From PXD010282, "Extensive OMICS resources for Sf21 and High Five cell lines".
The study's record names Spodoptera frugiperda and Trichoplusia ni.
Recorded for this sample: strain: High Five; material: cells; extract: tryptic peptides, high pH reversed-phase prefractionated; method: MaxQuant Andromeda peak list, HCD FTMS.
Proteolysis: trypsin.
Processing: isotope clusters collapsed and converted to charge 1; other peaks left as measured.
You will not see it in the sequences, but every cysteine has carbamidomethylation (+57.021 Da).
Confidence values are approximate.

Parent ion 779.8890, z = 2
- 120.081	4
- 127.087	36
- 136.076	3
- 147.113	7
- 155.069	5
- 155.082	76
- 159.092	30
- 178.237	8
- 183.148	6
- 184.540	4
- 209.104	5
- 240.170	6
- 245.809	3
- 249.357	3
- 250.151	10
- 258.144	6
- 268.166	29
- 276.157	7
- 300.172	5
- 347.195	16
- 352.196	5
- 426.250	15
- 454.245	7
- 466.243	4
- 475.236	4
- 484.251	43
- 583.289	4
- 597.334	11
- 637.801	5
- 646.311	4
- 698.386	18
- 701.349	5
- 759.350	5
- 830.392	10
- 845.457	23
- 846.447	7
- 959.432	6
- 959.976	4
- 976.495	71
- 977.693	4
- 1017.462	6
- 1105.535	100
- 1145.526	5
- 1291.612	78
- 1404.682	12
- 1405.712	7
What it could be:
#1 GPLWEMFTLHAEK, 99%
Monoisotopic mass: 1557.7650 Da
Error: -1.0 ppm
Intensity explained: 85%
Bonds covered: 11 of 12
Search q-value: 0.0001
Taxon: Trichoplusia ni
Precursor neutral mass: 1557.763 Da
Order taken from the database: G1-P2
Peaks accounted for:
Imm-F 120.081
a2 127.087
y1 147.113
b2 155.082
Imm-W 159.092
HA internal 209.104
a3 240.170
b3-H2O 250.151
y2-H2O 258.144
b3 268.166
y2 276.157
LW internal 300.172
y3 347.195
TLH internal 352.196
a4 426.250
b4 454.245
y4-H2O 466.243
y4 484.251
b5 583.289
y5 597.334
y10-NH3++ 637.801
y10++ 646.311
y6 698.386
y7 845.457
y8 976.495
y9 1105.535
y10 1291.612